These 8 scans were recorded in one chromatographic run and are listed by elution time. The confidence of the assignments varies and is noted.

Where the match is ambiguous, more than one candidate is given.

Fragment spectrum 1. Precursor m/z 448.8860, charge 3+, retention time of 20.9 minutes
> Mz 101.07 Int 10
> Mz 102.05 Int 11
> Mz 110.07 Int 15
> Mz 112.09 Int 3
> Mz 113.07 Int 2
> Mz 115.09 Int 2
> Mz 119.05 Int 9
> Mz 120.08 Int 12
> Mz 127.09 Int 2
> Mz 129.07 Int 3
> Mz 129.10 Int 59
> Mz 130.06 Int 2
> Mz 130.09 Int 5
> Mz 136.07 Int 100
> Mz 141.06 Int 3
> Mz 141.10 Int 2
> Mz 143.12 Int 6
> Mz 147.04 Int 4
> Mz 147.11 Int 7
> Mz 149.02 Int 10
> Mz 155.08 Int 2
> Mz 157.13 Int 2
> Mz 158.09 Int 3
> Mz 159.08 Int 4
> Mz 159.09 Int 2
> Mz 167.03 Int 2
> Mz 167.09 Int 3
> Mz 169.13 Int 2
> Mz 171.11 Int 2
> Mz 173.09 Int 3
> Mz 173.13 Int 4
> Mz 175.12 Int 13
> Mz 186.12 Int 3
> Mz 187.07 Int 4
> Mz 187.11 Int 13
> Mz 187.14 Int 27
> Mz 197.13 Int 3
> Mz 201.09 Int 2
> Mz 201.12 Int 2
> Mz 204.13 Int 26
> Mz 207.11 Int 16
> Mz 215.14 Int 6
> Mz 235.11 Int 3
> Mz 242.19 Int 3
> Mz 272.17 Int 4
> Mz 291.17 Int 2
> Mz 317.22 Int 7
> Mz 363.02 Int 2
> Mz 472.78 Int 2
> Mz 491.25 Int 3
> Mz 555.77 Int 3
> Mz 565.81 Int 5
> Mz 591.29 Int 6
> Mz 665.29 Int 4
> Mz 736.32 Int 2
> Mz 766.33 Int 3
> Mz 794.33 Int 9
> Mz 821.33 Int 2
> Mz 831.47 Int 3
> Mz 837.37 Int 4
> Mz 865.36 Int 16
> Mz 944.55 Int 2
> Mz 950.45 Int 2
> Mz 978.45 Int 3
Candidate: YAED(cam)RYTEIK - 15%; or YAEDRYTE(cam)IK - 15%
Same sequence; the site is what is uncertain.
Interpreted peaks (top candidate):
> Mz 101.07 Int 10 (none)
> Mz 102.05 Int 11 (E immonium)
> Mz 110.07 Int 15 (none)
> Mz 112.09 Int 3 (R-NH3 immonium)
> Mz 113.07 Int 2 (none)
> Mz 115.09 Int 2 (none)
> Mz 119.05 Int 9 (none)
> Mz 120.08 Int 12 (none)
> Mz 127.09 Int 2 (none)
> Mz 129.07 Int 3 (none)
> Mz 129.10 Int 59 (y1-H2O+)
> Mz 130.06 Int 2 (none)
> Mz 130.09 Int 5 (y1-NH3+)
> Mz 136.07 Int 100 (Y immonium)
> Mz 141.06 Int 3 (none)
> Mz 141.10 Int 2 (none)
> Mz 143.12 Int 6 (none)
> Mz 147.04 Int 4 (none)
> Mz 147.11 Int 7 (y1+)
> Mz 149.02 Int 10 (none)
> Mz 155.08 Int 2 (none)
> Mz 157.13 Int 2 (none)
> Mz 158.09 Int 3 (none)
> Mz 159.08 Int 4 (none)
> Mz 159.09 Int 2 (none)
> Mz 167.03 Int 2 (none)
> Mz 167.09 Int 3 (none)
> Mz 169.13 Int 2 (none)
> Mz 171.11 Int 2 (none)
> Mz 173.09 Int 3 (none)
> Mz 173.13 Int 4 (none)
> Mz 175.12 Int 13 (none)
> Mz 186.12 Int 3 (none)
> Mz 187.07 Int 4 (none)
> Mz 187.11 Int 13 (none)
> Mz 187.14 Int 27 (none)
> Mz 197.13 Int 3 (none)
> Mz 201.09 Int 2 (none)
> Mz 201.12 Int 2 (none)
> Mz 204.13 Int 26 (none)
> Mz 207.11 Int 16 (a2+)
> Mz 215.14 Int 6 (none)
> Mz 235.11 Int 3 (b2+)
> Mz 242.19 Int 3 (y2-H2O+)
> Mz 272.17 Int 4 (none)
> Mz 291.17 Int 2 (none)
> Mz 317.22 Int 7 (none)
> Mz 363.02 Int 2 (none)
> Mz 472.78 Int 2 (none)
> Mz 491.25 Int 3 (y7++)
> Mz 555.77 Int 3 (y8++)
> Mz 565.81 Int 5 (none)
> Mz 591.29 Int 6 (y9++)
> Mz 665.29 Int 4 (none)
> Mz 736.32 Int 2 (none)
> Mz 766.33 Int 3 (none)
> Mz 794.33 Int 9 (none)
> Mz 821.33 Int 2 (none)
> Mz 831.47 Int 3 (none)
> Mz 837.37 Int 4 (none)
> Mz 865.36 Int 16 (none)
> Mz 944.55 Int 2 (none)
> Mz 950.45 Int 2 (none)
> Mz 978.45 Int 3 (none)

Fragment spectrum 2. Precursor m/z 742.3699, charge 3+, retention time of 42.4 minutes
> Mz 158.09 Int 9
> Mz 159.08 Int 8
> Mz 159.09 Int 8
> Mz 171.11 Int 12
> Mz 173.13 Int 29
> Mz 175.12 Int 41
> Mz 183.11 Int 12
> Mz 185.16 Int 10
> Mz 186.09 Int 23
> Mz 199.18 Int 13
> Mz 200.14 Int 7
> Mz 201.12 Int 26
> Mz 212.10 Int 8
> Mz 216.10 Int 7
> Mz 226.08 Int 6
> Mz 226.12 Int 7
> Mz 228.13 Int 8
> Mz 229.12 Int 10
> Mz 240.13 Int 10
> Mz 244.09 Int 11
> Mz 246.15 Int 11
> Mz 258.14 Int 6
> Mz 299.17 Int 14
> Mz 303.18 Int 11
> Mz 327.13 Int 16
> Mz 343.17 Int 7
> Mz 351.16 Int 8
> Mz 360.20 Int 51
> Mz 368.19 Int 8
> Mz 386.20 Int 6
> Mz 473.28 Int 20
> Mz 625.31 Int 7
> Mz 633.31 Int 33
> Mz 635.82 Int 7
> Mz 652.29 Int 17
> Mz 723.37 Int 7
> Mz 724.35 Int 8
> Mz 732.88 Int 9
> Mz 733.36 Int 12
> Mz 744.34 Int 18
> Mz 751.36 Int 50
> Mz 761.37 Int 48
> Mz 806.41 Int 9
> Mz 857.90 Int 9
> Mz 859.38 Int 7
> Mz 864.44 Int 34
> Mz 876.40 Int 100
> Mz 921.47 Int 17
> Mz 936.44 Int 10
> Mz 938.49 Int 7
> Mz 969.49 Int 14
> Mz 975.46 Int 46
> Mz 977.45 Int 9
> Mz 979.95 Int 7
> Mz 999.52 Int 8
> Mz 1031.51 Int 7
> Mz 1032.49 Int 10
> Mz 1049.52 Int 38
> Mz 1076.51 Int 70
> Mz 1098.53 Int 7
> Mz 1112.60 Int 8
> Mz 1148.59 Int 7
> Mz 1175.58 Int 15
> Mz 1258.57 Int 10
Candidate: KSYGSEVIGQVTVDQC(cam)IGGAR via the M+1 peak - 90%
Elemental formula: C93H154N28O33S; Explained intensity: 78%
Interpreted peaks:
> Mz 158.09 Int 9 (y1-NH3+)
> Mz 159.08 Int 8 (none)
> Mz 159.09 Int 8 (none)
> Mz 171.11 Int 12 (int IG)
> Mz 173.13 Int 29 (int VT-CO)
> Mz 175.12 Int 41 (y1+)
> Mz 183.11 Int 12 (int VT-H2O)
> Mz 185.16 Int 10 (none)
> Mz 186.09 Int 23 (int GQ)
> Mz 199.18 Int 13 (none)
> Mz 200.14 Int 7 (int QV-CO)
> Mz 201.12 Int 26 (int VT)
> Mz 212.10 Int 8 (none)
> Mz 216.10 Int 7 (int DQ-CO)
> Mz 226.08 Int 6 (none)
> Mz 226.12 Int 7 (none)
> Mz 228.13 Int 8 (int QV)
> Mz 229.12 Int 10 (int EV)
> Mz 240.13 Int 10 (none)
> Mz 244.09 Int 11 (int DQ)
> Mz 246.15 Int 11 (y2+)
> Mz 258.14 Int 6 (none)
> Mz 299.17 Int 14 (int IGQ)
> Mz 303.18 Int 11 (y3+)
> Mz 327.13 Int 16 (none)
> Mz 343.17 Int 7 (y4-NH3+)
> Mz 351.16 Int 8 (none)
> Mz 360.20 Int 51 (y4+)
> Mz 368.19 Int 8 (none)
> Mz 386.20 Int 6 (int GQVT)
> Mz 473.28 Int 20 (y5+)
> Mz 625.31 Int 7 (none)
> Mz 633.31 Int 33 (y6+)
> Mz 635.82 Int 7 (none)
> Mz 652.29 Int 17 (b6+)
> Mz 723.37 Int 7 (b14-H2O++)
> Mz 724.35 Int 8 (none)
> Mz 732.88 Int 9 (none)
> Mz 733.36 Int 12 (b7-H2O+)
> Mz 744.34 Int 18 (y7-NH3+)
> Mz 751.36 Int 50 (b7+)
> Mz 761.37 Int 48 (y7+)
> Mz 806.41 Int 9 (none)
> Mz 857.90 Int 9 (none)
> Mz 859.38 Int 7 (none)
> Mz 864.44 Int 34 (b8+)
> Mz 876.40 Int 100 (y8+)
> Mz 921.47 Int 17 (b9+)
> Mz 936.44 Int 10 (none)
> Mz 938.49 Int 7 (none)
> Mz 969.49 Int 14 (none)
> Mz 975.46 Int 46 (y9+)
> Mz 977.45 Int 9 (none)
> Mz 979.95 Int 7 (none)
> Mz 999.52 Int 8 (none)
> Mz 1031.51 Int 7 (b10-H2O+)
> Mz 1032.49 Int 10 (b10-NH3+)
> Mz 1049.52 Int 38 (b10+)
> Mz 1076.51 Int 70 (y10+)
> Mz 1098.53 Int 7 (none)
> Mz 1112.60 Int 8 (none)
> Mz 1148.59 Int 7 (b11+)
> Mz 1175.58 Int 15 (y11+)
> Mz 1258.57 Int 10 (none)

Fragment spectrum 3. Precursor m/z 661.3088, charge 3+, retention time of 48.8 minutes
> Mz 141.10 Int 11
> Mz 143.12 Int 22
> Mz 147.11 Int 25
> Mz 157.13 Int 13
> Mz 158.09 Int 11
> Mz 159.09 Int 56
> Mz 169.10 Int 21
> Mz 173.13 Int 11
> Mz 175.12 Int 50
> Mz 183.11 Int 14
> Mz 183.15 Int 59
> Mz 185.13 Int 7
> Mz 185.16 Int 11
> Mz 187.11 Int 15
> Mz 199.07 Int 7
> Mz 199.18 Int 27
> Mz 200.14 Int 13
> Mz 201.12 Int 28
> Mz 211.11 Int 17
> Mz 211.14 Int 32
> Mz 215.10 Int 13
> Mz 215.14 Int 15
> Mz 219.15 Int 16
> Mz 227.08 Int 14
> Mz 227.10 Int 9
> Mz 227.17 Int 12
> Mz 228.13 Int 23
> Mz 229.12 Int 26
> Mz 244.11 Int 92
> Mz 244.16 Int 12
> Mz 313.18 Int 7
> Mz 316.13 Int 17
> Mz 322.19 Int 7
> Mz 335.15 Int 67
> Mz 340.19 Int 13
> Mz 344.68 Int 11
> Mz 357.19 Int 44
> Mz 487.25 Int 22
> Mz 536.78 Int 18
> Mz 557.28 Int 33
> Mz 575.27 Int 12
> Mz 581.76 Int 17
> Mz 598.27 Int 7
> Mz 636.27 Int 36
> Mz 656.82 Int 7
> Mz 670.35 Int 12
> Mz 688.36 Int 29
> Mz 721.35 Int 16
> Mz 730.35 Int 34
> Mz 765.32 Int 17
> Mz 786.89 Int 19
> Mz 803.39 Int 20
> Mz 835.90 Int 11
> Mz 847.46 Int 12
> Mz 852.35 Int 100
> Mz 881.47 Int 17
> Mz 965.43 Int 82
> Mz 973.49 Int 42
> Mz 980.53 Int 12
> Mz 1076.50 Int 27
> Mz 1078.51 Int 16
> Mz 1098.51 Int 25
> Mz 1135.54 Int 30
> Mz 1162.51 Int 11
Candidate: unknown

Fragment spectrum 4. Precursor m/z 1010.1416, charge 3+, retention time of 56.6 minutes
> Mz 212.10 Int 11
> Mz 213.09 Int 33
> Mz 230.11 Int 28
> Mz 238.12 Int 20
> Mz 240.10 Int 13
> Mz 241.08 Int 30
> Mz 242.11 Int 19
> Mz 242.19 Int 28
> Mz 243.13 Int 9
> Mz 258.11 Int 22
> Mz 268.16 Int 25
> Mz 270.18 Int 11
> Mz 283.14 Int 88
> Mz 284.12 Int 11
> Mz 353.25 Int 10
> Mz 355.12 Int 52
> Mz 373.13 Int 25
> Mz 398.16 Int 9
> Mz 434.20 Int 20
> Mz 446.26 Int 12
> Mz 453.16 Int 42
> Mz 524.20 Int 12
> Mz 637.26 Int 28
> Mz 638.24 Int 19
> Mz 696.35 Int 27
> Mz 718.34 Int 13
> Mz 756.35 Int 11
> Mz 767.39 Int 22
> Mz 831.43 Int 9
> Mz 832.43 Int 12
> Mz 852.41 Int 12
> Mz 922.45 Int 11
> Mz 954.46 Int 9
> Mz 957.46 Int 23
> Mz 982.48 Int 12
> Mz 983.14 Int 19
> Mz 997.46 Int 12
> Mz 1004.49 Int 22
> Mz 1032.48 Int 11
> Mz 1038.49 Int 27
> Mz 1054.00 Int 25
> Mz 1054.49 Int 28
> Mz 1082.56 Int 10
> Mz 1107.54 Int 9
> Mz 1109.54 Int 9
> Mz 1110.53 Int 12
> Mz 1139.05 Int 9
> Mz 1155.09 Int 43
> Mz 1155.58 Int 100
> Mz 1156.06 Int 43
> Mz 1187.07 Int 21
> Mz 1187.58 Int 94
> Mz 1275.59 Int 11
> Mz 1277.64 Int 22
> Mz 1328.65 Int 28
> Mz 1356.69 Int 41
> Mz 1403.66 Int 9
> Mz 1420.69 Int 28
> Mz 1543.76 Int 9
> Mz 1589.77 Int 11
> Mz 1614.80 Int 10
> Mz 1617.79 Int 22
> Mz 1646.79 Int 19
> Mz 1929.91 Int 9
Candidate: unidentified

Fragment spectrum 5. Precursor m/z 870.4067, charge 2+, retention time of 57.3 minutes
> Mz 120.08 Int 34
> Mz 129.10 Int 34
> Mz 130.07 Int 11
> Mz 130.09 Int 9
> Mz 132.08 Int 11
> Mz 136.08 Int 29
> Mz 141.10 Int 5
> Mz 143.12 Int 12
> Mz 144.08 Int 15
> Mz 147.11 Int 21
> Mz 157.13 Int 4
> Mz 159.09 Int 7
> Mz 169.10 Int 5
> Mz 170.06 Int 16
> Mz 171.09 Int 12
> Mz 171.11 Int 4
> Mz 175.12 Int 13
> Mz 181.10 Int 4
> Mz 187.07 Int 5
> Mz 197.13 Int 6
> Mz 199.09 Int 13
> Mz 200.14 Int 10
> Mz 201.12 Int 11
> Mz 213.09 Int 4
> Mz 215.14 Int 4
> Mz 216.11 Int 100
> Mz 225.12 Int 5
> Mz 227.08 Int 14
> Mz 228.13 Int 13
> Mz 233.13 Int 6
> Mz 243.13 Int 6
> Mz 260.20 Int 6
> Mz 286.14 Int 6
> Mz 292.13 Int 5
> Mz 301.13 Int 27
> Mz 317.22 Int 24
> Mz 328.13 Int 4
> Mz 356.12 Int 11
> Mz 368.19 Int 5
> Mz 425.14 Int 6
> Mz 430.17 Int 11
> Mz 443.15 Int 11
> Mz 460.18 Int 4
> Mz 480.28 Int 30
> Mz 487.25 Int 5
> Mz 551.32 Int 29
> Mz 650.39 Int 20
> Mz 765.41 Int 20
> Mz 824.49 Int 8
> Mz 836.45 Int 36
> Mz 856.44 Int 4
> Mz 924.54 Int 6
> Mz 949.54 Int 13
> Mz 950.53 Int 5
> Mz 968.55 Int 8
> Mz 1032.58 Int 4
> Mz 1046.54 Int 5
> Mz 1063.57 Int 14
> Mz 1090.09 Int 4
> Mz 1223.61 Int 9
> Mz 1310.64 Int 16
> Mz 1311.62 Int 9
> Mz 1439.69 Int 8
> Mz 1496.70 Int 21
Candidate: (cam)-WGESC(cam)NLADVAYGIK - 80%
Interpreted peaks:
> Mz 120.08 Int 34 (none)
> Mz 129.10 Int 34 (y1-H2O+)
> Mz 130.07 Int 11 (none)
> Mz 130.09 Int 9 (y1-NH3+)
> Mz 132.08 Int 11 (none)
> Mz 136.08 Int 29 (Y immonium)
> Mz 141.10 Int 5 (none)
> Mz 143.12 Int 12 (int VA-CO)
> Mz 144.08 Int 15 (none)
> Mz 147.11 Int 21 (y1+)
> Mz 157.13 Int 4 (none)
> Mz 159.09 Int 7 (W immonium)
> Mz 169.10 Int 5 (none)
> Mz 170.06 Int 16 (none)
> Mz 171.09 Int 12 (none)
> Mz 171.11 Int 4 (int VA)
> Mz 175.12 Int 13 (none)
> Mz 181.10 Int 4 (none)
> Mz 187.07 Int 5 (int GE)
> Mz 197.13 Int 6 (none)
> Mz 199.09 Int 13 (none)
> Mz 200.14 Int 10 (int NL-CO)
> Mz 201.12 Int 11 (none)
> Mz 213.09 Int 4 (none)
> Mz 215.14 Int 4 (none)
> Mz 216.11 Int 100 (a1+)
> Mz 225.12 Int 5 (none)
> Mz 227.08 Int 14 (none)
> Mz 228.13 Int 13 (int NL)
> Mz 233.13 Int 6 (none)
> Mz 243.13 Int 6 (none)
> Mz 260.20 Int 6 (y2+)
> Mz 286.14 Int 6 (int ADV)
> Mz 292.13 Int 5 (int AYG)
> Mz 301.13 Int 27 (b2+)
> Mz 317.22 Int 24 (y3+)
> Mz 328.13 Int 4 (none)
> Mz 356.12 Int 11 (none)
> Mz 368.19 Int 5 (none)
> Mz 425.14 Int 6 (none)
> Mz 430.17 Int 11 (b3+)
> Mz 443.15 Int 11 (none)
> Mz 460.18 Int 4 (none)
> Mz 480.28 Int 30 (y4+)
> Mz 487.25 Int 5 (none)
> Mz 551.32 Int 29 (y5+)
> Mz 650.39 Int 20 (y6+)
> Mz 765.41 Int 20 (y7+)
> Mz 824.49 Int 8 (none)
> Mz 836.45 Int 36 (y8+)
> Mz 856.44 Int 4 (none)
> Mz 924.54 Int 6 (none)
> Mz 949.54 Int 13 (y9+)
> Mz 950.53 Int 5 (none)
> Mz 968.55 Int 8 (none)
> Mz 1032.58 Int 4 (none)
> Mz 1046.54 Int 5 (y10-NH3+)
> Mz 1063.57 Int 14 (y10+)
> Mz 1090.09 Int 4 (none)
> Mz 1223.61 Int 9 (y11+)
> Mz 1310.64 Int 16 (y12+)
> Mz 1311.62 Int 9 (none)
> Mz 1439.69 Int 8 (y13+)
> Mz 1496.70 Int 21 (y14+)

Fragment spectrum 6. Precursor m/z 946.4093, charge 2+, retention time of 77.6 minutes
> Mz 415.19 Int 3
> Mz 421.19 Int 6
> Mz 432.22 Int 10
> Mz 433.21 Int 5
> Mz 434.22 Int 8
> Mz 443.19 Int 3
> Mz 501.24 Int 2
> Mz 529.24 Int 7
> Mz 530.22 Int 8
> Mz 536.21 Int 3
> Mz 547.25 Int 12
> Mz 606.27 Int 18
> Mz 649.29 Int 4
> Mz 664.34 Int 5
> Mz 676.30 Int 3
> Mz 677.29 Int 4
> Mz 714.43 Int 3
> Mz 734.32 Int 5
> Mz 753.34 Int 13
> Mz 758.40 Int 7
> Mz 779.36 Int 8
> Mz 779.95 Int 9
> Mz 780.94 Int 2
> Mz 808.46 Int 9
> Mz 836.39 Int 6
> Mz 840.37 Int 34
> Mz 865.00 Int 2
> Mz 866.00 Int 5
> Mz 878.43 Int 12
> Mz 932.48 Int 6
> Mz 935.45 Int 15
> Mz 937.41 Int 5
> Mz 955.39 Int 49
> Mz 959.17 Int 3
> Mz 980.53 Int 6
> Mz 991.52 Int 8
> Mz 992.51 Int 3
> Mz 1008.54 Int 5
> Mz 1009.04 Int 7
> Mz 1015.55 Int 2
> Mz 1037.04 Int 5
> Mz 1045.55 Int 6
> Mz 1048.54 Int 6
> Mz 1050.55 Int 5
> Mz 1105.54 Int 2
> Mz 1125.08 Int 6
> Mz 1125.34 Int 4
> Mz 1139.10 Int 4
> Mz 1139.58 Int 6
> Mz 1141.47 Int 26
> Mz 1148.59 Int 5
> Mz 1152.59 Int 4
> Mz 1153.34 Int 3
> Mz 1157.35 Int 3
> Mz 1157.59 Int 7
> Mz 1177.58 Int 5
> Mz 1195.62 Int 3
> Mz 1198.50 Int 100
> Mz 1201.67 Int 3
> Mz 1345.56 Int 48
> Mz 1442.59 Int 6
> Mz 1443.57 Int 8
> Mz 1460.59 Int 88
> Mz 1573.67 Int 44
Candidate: NGFIDFGWDSFD(cam)DATK - 70%; or NGFIDFGWDSFDD(cam)ATK - 5%
Same sequence; the site is what is uncertain.
Interpreted peaks (top candidate):
> Mz 415.19 Int 3 (b4-NH3+)
> Mz 421.19 Int 6 (none)
> Mz 432.22 Int 10 (b4+)
> Mz 433.21 Int 5 (none)
> Mz 434.22 Int 8 (y4+)
> Mz 443.19 Int 3 (none)
> Mz 501.24 Int 2 (none)
> Mz 529.24 Int 7 (b5-H2O+)
> Mz 530.22 Int 8 (b5-NH3+)
> Mz 536.21 Int 3 (int WDSF)
> Mz 547.25 Int 12 (b5+)
> Mz 606.27 Int 18 (y5+)
> Mz 649.29 Int 4 (none)
> Mz 664.34 Int 5 (none)
> Mz 676.30 Int 3 (b6-H2O+)
> Mz 677.29 Int 4 (b6-NH3+)
> Mz 714.43 Int 3 (none)
> Mz 734.32 Int 5 (none)
> Mz 753.34 Int 13 (y6+)
> Mz 758.40 Int 7 (none)
> Mz 779.36 Int 8 (none)
> Mz 779.95 Int 9 (none)
> Mz 780.94 Int 2 (none)
> Mz 808.46 Int 9 (none)
> Mz 836.39 Int 6 (none)
> Mz 840.37 Int 34 (y7+)
> Mz 865.00 Int 2 (none)
> Mz 866.00 Int 5 (none)
> Mz 878.43 Int 12 (none)
> Mz 932.48 Int 6 (none)
> Mz 935.45 Int 15 (none)
> Mz 937.41 Int 5 (b8+)
> Mz 955.39 Int 49 (y8+)
> Mz 959.17 Int 3 (none)
> Mz 980.53 Int 6 (none)
> Mz 991.52 Int 8 (none)
> Mz 992.51 Int 3 (none)
> Mz 1008.54 Int 5 (none)
> Mz 1009.04 Int 7 (none)
> Mz 1015.55 Int 2 (none)
> Mz 1037.04 Int 5 (none)
> Mz 1045.55 Int 6 (none)
> Mz 1048.54 Int 6 (none)
> Mz 1050.55 Int 5 (none)
> Mz 1105.54 Int 2 (none)
> Mz 1125.08 Int 6 (none)
> Mz 1125.34 Int 4 (none)
> Mz 1139.10 Int 4 (none)
> Mz 1139.58 Int 6 (none)
> Mz 1141.47 Int 26 (y9+)
> Mz 1148.59 Int 5 (none)
> Mz 1152.59 Int 4 (none)
> Mz 1153.34 Int 3 (none)
> Mz 1157.35 Int 3 (none)
> Mz 1157.59 Int 7 (none)
> Mz 1177.58 Int 5 (none)
> Mz 1195.62 Int 3 (none)
> Mz 1198.50 Int 100 (y10+)
> Mz 1201.67 Int 3 (none)
> Mz 1345.56 Int 48 (y11+)
> Mz 1442.59 Int 6 (y12-H2O+)
> Mz 1443.57 Int 8 (y12-NH3+)
> Mz 1460.59 Int 88 (y12+)
> Mz 1573.67 Int 44 (y13+)

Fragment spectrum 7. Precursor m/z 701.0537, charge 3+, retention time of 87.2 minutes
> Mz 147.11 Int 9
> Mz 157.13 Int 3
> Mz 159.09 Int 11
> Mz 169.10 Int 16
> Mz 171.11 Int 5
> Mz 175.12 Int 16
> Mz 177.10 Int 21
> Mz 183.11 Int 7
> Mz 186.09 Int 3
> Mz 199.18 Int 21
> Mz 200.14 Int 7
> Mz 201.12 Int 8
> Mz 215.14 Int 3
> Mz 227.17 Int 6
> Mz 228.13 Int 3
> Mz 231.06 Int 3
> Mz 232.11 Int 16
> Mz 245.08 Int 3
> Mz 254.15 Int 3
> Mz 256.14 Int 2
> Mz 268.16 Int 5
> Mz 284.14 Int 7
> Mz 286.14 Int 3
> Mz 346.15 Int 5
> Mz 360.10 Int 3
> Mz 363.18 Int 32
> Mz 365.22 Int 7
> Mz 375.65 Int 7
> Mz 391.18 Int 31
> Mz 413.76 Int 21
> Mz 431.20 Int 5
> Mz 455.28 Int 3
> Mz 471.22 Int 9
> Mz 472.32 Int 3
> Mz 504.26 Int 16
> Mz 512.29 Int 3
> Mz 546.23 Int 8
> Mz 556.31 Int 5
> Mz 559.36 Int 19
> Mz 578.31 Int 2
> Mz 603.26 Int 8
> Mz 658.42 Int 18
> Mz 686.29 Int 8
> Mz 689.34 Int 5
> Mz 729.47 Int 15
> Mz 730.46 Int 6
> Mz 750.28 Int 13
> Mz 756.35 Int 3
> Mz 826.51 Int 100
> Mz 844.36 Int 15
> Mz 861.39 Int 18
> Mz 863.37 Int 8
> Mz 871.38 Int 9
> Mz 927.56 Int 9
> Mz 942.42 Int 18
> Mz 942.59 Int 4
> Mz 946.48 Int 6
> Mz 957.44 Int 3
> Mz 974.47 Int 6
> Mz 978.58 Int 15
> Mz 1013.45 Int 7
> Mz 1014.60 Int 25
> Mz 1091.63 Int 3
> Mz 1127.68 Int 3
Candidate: (cam)-FWIGQDGLLSTPAVSAIIR - 70%
Interpreted peaks:
> Mz 147.11 Int 9 (none)
> Mz 157.13 Int 3 (none)
> Mz 159.09 Int 11 (W immonium)
> Mz 169.10 Int 16 (int PA)
> Mz 171.11 Int 5 (int IG)
> Mz 175.12 Int 16 (y1+)
> Mz 177.10 Int 21 (a1+)
> Mz 183.11 Int 7 (int LS-H2O)
> Mz 186.09 Int 3 (int GQ)
> Mz 199.18 Int 21 (int LL-CO)
> Mz 200.14 Int 7 (none)
> Mz 201.12 Int 8 (int LS)
> Mz 215.14 Int 3 (none)
> Mz 227.17 Int 6 (int LL)
> Mz 228.13 Int 3 (none)
> Mz 231.06 Int 3 (none)
> Mz 232.11 Int 16 (none)
> Mz 245.08 Int 3 (none)
> Mz 254.15 Int 3 (none)
> Mz 256.14 Int 2 (none)
> Mz 268.16 Int 5 (int PAV)
> Mz 284.14 Int 7 (none)
> Mz 286.14 Int 3 (int DGL)
> Mz 346.15 Int 5 (none)
> Mz 360.10 Int 3 (none)
> Mz 363.18 Int 32 (a2+)
> Mz 365.22 Int 7 (none)
> Mz 375.65 Int 7 (none)
> Mz 391.18 Int 31 (b2+)
> Mz 413.76 Int 21 (y8++)
> Mz 431.20 Int 5 (none)
> Mz 455.28 Int 3 (y9-H2O++)
> Mz 471.22 Int 9 (none)
> Mz 472.32 Int 3 (y4+)
> Mz 504.26 Int 16 (b3+)
> Mz 512.29 Int 3 (none)
> Mz 546.23 Int 8 (none)
> Mz 556.31 Int 5 (none)
> Mz 559.36 Int 19 (y5+)
> Mz 578.31 Int 2 (none)
> Mz 603.26 Int 8 (none)
> Mz 658.42 Int 18 (y6+)
> Mz 686.29 Int 8 (none)
> Mz 689.34 Int 5 (b5+)
> Mz 729.47 Int 15 (y7+)
> Mz 730.46 Int 6 (none)
> Mz 750.28 Int 13 (none)
> Mz 756.35 Int 3 (none)
> Mz 826.51 Int 100 (y8+)
> Mz 844.36 Int 15 (b7-NH3+)
> Mz 861.39 Int 18 (b7+)
> Mz 863.37 Int 8 (none)
> Mz 871.38 Int 9 (none)
> Mz 927.56 Int 9 (y9+)
> Mz 942.42 Int 18 (none)
> Mz 942.59 Int 4 (none)
> Mz 946.48 Int 6 (a8+)
> Mz 957.44 Int 3 (b8-NH3+)
> Mz 974.47 Int 6 (b8+)
> Mz 978.58 Int 15 (none)
> Mz 1013.45 Int 7 (none)
> Mz 1014.60 Int 25 (y10+)
> Mz 1091.63 Int 3 (none)
> Mz 1127.68 Int 3 (y11+)

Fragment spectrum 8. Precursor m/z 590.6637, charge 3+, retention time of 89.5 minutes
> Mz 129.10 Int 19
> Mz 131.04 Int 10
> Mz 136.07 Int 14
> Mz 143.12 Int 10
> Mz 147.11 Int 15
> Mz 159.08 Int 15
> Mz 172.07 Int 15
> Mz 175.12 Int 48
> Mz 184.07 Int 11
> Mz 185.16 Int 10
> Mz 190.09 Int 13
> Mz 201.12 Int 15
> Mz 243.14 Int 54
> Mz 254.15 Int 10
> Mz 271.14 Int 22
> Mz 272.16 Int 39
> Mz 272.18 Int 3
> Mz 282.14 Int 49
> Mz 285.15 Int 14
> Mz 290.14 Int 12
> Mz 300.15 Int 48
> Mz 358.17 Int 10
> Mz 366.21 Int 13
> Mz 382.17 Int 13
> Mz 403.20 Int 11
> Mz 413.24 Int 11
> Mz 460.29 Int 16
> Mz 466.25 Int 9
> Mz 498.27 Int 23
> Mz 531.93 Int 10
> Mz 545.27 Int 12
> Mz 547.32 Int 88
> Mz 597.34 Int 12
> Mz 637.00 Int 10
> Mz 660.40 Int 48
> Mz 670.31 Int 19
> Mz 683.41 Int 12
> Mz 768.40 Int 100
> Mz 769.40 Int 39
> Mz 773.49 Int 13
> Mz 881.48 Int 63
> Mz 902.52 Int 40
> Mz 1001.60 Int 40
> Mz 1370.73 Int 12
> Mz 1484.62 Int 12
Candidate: (cam)-NVSPNTVVELLSTIAR - 90%
Elemental formula: C76H132N22O26; Explained intensity: 40%
Interpreted peaks:
> Mz 129.10 Int 19 (none)
> Mz 131.04 Int 10 (none)
> Mz 136.07 Int 14 (none)
> Mz 143.12 Int 10 (none)
> Mz 147.11 Int 15 (none)
> Mz 159.08 Int 15 (none)
> Mz 172.07 Int 15 (b1+)
> Mz 175.12 Int 48 (y1+)
> Mz 184.07 Int 11 (none)
> Mz 185.16 Int 10 (none)
> Mz 190.09 Int 13 (none)
> Mz 201.12 Int 15 (int TV)
> Mz 243.14 Int 54 (a2+)
> Mz 254.15 Int 10 (none)
> Mz 271.14 Int 22 (b2+)
> Mz 272.16 Int 39 (none)
> Mz 272.18 Int 3 (none)
> Mz 282.14 Int 49 (none)
> Mz 285.15 Int 14 (none)
> Mz 290.14 Int 12 (none)
> Mz 300.15 Int 48 (none)
> Mz 358.17 Int 10 (b3+)
> Mz 366.21 Int 13 (none)
> Mz 382.17 Int 13 (none)
> Mz 403.20 Int 11 (none)
> Mz 413.24 Int 11 (none)
> Mz 460.29 Int 16 (y4+)
> Mz 466.25 Int 9 (none)
> Mz 498.27 Int 23 (none)
> Mz 531.93 Int 10 (none)
> Mz 545.27 Int 12 (none)
> Mz 547.32 Int 88 (y5+)
> Mz 597.34 Int 12 (none)
> Mz 637.00 Int 10 (none)
> Mz 660.40 Int 48 (y6+)
> Mz 670.31 Int 19 (b6+)
> Mz 683.41 Int 12 (none)
> Mz 768.40 Int 100 (none)
> Mz 769.40 Int 39 (none)
> Mz 773.49 Int 13 (y7+)
> Mz 881.48 Int 63 (none)
> Mz 902.52 Int 40 (y8+)
> Mz 1001.60 Int 40 (y9+)
> Mz 1370.73 Int 12 (none)
> Mz 1484.62 Int 12 (none)

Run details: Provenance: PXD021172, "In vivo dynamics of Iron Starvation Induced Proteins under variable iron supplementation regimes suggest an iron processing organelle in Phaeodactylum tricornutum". Sample source (organism): Phaeodactylum tricornutum. The sample: material: cells. Protease: trypsin. The instrument in this experiment was Q Exactive Plus.